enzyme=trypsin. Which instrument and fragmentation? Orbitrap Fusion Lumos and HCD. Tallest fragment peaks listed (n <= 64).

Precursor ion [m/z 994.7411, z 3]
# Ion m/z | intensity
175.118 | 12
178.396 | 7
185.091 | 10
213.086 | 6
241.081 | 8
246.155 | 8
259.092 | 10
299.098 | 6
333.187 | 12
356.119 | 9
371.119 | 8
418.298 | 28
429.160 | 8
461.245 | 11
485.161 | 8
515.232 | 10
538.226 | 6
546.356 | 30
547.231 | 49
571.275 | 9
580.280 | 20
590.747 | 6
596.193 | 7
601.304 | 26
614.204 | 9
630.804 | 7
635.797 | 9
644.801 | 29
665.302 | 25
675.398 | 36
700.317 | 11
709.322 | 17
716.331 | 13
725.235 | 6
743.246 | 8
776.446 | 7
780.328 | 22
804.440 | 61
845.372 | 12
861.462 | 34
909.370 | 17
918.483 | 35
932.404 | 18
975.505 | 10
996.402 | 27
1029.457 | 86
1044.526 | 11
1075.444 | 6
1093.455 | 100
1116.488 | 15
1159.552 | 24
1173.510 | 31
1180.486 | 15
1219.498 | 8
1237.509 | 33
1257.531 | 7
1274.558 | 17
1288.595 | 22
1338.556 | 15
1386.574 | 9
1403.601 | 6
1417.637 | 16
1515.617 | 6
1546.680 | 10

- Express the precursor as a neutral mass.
  Computed: 2981.201 Da. Method: (m/z − 1.00728) × 3.

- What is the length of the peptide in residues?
  25 residues in total.

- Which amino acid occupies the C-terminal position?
  Arginine, symbol R.

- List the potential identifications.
  [TMTpro]-LQEEGGGS[Phospho]DEEETGSPSEDGM[Oxidation]QSAR, probability 99%

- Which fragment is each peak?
  175.12: y1 +R
246.16: y2 +A
333.19: y3 +S
461.25: y4 +Q
665.30: y6 +GM[Oxidation]
780.33: y7 +D
909.37: y8 +E
996.40: y9 +S
1093.46: y10 +P
547.23: y10^2
1180.49: y11 +S
590.75: y11^2
1237.51: y12 +G
1338.56: y13 +T
418.30: b1 +[TMTpro]-L
546.36: b2 +Q
675.40: b3 +E
804.44: b4 +E
861.46: b5 +G
918.48: b6 +G
975.51: b7 +G
1257.53: b9 +S[Phospho]D
1386.57: b10 +E
1515.62: b11 +E
601.30: y6-CH4SO
716.33: y7-CH4SO
845.37: y8-CH4SO
932.40: y9-CH4SO
1029.46: y10-CH4SO
1075.44: y10-H2O
515.23: y10-CH4SO^2
538.23: y10-H2O^2
1116.49: y11-CH4SO
1173.51: y12-CH4SO
1219.50: y12-H2O
1274.56: y13-CH4SO
1403.60: y14-CH4SO
1044.53: b8-H3PO4
1159.55: b9-H3PO4
1288.60: b10-H3PO4
1417.64: b11-H3PO4
1546.68: b12-H3PO4
776.45: a4
185.09: int SP
241.08: int EE-H2O
259.09: int EE
429.16: int PSED

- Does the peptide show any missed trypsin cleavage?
  No missed cleavages.

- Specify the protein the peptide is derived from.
  Periodic tryptophan protein 1 homolog (PWP1, Q13610), residues 43 to 67.

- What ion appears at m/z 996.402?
  The ion observed at m/z 996.402 is y9. It represents the last 9 residues (SEDGMQSAR), charge 1+.

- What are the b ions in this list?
  b1, b2, b3, b4, b5, b6, b7, b9, b10 and b11.